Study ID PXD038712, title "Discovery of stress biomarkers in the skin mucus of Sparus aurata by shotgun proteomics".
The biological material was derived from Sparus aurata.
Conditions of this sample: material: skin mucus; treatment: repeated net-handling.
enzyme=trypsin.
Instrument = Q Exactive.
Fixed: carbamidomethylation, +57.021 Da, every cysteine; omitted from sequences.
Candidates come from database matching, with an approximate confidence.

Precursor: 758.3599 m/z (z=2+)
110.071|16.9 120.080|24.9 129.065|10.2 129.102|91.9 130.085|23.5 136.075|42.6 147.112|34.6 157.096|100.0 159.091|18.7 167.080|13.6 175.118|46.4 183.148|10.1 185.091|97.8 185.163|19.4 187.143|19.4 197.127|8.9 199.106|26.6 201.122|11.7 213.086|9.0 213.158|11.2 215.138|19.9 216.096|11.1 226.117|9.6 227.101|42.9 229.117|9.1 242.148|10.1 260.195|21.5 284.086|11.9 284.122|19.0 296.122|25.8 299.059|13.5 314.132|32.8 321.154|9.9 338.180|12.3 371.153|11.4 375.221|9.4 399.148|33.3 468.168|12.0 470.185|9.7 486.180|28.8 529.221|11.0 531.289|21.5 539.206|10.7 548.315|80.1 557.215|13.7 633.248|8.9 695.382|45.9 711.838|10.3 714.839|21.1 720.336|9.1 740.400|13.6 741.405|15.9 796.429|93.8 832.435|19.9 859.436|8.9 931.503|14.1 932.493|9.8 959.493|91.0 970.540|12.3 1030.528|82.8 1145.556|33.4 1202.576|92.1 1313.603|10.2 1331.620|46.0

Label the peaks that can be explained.
175.118 y1 +R | 338.180 y2 +Y | 548.315 y4 +PI | 695.382 y5 +F | 796.429 y6 +T | 959.493 y7 +Y | 1030.528 y8 +A | 1145.556 y9 +D | 1202.576 y10 +G | 1331.620 y11 +E | 714.839 y12++ +P | 185.091 b2 +SP | 314.132 b3 +E | 371.153 b4 +G | 486.180 b5 +D | 557.215 b6 +A | 321.154 y2-NH3 | 531.289 y4-NH3 | 1313.603 y11-H2O | 167.080 b2-H2O | 296.122 b3-H2O | 468.168 b5-H2O | 539.206 b6-H2O | 157.096 a2 | 529.221 a6 | 199.106 int(PE-CO) | 227.101 int(PE) | 284.122 int(PEG) | 399.148 int(PEGD) | 470.185 int(PEGDA) | 633.248 int(PEGDAY) | 120.080 F immonium | 136.075 Y immonium

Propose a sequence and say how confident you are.
SPEGDAYTFPIYR (0.99)

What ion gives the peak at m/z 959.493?
Ion: y7. m/z: 959.493. Corresponds to the last 7 residues (YTFPIYR), charge 1+.

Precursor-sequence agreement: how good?
That is an error of +0.7 ppm, since the calculated m/z is 758.3594.

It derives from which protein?
Arachidonate lipoxygenase 3 (A0A671X3Q8), residues 84 to 96; it is shared, with other genes numbering 1.